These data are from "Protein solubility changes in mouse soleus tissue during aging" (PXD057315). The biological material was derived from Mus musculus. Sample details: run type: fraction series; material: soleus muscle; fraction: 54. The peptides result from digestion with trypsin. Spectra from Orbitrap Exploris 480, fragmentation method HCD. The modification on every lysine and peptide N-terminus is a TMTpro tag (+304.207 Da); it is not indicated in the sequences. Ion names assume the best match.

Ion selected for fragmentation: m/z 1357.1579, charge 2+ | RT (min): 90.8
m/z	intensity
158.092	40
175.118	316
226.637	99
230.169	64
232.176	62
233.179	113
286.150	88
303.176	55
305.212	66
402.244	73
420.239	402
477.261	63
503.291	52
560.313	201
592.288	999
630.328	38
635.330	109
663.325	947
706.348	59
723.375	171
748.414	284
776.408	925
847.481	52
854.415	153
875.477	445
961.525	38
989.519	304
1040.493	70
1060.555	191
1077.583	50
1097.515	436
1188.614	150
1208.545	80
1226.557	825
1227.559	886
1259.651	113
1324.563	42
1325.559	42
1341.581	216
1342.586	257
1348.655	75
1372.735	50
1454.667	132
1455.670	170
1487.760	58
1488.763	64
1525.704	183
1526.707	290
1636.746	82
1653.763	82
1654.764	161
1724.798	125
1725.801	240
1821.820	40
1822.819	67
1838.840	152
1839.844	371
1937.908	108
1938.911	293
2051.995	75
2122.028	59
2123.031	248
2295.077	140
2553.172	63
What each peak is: 175.118: y1; 303.176: y2; 402.244: y3; 503.291: y4; 560.313: y5; 723.375: y6; 854.415: y7; 1040.493: y8; 1097.515: y9; 1226.557: y10; 1341.581: y11; 1454.667: y12; 1525.704: y13; 1653.763: y14; 1724.798: y15; 1838.840: y16; 1937.908: y17; 2122.028: y19; 420.239: b1; 477.261: b2; 592.288: b3; 663.325: b4; 776.408: b5; 875.477: b6; 989.519: b7; 1060.555: b8; 1188.614: b9; 1259.651: b10; 1372.735: b11; 1487.760: b12; 158.092: y1-NH3; 286.150: y2-NH3; 706.348: y6-NH3; 1208.545: y10-H2O; 1324.563: y11-NH3; 1636.746: y14-NH3; 1821.820: y16-NH3; 635.330: a4; 748.414: a5; 847.481: a6; 961.525: a7; 1348.655: precursor-NH3++; 305.212: tag ion; 1227.559: y10 isotope; 1325.559: y11-NH3 isotope; 1342.586: y11 isotope; 1455.670: y12 isotope; 1488.763: b12 isotope; 1526.707: y13 isotope; 1654.764: y14 isotope; 1725.801: y15 isotope; 1822.819: y16-NH3 isotope
Putative peptide: DGDAIVNAQAIDEGWMYGTVQR (confidence 0.99)
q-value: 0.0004
Observed mass: 2712.301 Da
Residues the ladder does not order: none